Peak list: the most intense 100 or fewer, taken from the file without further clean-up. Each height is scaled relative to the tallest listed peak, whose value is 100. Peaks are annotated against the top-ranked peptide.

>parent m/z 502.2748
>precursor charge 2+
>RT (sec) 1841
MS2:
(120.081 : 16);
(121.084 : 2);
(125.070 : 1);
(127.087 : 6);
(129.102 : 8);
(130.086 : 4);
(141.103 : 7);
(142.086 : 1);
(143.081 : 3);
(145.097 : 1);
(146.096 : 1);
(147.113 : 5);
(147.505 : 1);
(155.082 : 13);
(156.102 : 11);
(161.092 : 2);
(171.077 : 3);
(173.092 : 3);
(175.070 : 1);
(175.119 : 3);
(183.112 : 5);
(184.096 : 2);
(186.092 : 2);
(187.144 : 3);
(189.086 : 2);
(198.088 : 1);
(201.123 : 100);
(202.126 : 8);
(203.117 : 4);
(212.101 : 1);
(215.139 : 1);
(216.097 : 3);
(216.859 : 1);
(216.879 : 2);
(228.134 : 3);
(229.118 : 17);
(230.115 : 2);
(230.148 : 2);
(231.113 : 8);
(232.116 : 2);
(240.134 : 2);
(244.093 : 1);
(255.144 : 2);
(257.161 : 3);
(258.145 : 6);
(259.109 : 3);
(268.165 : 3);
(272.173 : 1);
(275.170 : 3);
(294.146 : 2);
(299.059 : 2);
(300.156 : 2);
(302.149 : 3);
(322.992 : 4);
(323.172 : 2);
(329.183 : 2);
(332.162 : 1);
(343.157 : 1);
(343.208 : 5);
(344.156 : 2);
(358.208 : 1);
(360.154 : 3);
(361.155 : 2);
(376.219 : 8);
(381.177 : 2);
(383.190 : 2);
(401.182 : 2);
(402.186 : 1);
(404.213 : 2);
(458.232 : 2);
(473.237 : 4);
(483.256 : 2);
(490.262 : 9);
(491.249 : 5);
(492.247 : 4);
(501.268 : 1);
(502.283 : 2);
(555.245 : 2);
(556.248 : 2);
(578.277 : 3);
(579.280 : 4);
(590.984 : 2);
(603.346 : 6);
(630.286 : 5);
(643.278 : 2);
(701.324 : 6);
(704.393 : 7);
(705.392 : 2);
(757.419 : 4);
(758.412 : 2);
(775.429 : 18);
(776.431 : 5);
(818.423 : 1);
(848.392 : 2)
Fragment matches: y1 = 147.113; y2 = 275.170; y3 = 376.219; y4 = 490.262; y5 = 603.346; y6 = 704.393; y7 = 775.429; b2 = 229.118; b3 = 300.156; y1-H2O = 129.102; y1-NH3 = 130.086; y2-H2O = 257.161; y2-NH3 = 258.145; y3-H2O = 358.208; y4-NH3 = 473.237; y7-H2O = 757.419; b4-H2O = 383.190; a2 = 201.123; int AT-CO = 145.097; int AT-H2O = 155.082; int AT = 173.092; int TI-CO = 187.144; int NT-H2O = 198.088; int TQ-H2O = 212.101; int TI = 215.139; int NT = 216.097; int IN = 228.134; int TQ = 230.115; int TIN = 329.183; int NTQ = 344.156; a2+i = 202.126; y6+i = 705.392; y7+i = 776.431
Peptide candidates: {"DIATINTQK": 0.99}
Modifications: none
Calculated mass: 1002.5346 Da
Precursor mass error: +0.5 ppm
Backbone bonds with an ion: 7 of 8
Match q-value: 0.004
Protein match: Cytochrome c oxidase subunit 1 (AFUD_m0420, H9CJT0)
Protein positions: 24-32
Taxon: Aspergillus fumigatus
Measured neutral mass: 1002.535 Da
Specificity: one end was not made by the enzyme

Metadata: Taxonomy: Aspergillus fumigatus CEA10. The sample: strain: CEA10; extract: SDS buffer extract. Proteins were proteolysed with trypsin. Instrument for these spectra: Q Exactive HF.